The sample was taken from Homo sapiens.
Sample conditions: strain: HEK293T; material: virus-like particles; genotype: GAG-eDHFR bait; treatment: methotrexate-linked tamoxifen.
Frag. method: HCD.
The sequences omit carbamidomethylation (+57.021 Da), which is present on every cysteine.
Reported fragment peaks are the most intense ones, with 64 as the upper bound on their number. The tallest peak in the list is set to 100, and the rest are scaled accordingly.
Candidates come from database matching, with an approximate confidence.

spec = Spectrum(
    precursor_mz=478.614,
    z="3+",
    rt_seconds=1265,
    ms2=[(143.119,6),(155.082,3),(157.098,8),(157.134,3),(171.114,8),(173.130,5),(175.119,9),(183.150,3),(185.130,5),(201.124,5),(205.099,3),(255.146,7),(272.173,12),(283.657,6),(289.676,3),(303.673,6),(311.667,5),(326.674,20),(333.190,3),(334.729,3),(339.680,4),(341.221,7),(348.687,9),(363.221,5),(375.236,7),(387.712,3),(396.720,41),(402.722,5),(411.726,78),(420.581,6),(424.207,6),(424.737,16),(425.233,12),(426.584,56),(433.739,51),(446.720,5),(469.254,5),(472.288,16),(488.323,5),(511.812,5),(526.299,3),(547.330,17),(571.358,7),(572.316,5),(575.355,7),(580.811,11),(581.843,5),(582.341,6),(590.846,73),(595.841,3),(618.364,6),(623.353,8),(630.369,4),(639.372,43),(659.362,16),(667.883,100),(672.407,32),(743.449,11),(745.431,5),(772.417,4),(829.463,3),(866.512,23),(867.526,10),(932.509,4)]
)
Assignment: VGPSARPPPSLSLR [confident, 99%]
Modifications: none
Molecular formula: C63H108N20O18
Theoretical neutral mass: 1432.8150 Da
Cleavages seen: 12 of 13
From protein: Prostaglandin F2 receptor negative regulator (PTGFRN, Q9P2B2)
Protein positions: 147-160
Species: Homo sapiens
Matched peaks: 667.883 y13(2+), 590.846 y11(2+), 426.584 y12(3+), 639.372 y12(2+), 672.407 y6, 866.512 y8, 547.330 y10(2+), 175.119 y1, 157.098 b2, 575.355 y5, 375.236 y3, 582.341 y11-H2O(2+) 13C, 581.843 y11-H2O(2+), 511.812 y9(2+), 173.130 int(SL-CO), 201.124 int(SL), 488.323 y4, 155.082 int(GP), 333.190 b7(2+)